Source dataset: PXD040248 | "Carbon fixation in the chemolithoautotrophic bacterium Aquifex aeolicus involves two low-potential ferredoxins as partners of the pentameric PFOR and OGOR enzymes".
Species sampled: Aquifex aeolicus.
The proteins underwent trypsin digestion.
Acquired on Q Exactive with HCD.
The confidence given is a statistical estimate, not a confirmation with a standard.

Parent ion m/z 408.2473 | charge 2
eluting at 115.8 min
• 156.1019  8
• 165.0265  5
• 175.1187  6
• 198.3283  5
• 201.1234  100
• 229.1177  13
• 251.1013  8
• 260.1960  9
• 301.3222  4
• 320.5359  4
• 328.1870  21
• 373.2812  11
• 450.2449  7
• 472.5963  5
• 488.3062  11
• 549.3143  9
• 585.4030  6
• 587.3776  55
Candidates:
- DIVDILK | fair, 75%
- DIVDLLK | speculative, 25%
Measured neutral mass: 814.480 Da
Peak annotations under the best match:
201.1234,a2
229.1177,b2
260.1960,y2
328.1870,b3
373.2812,y3
488.3062,y4
587.3776,y5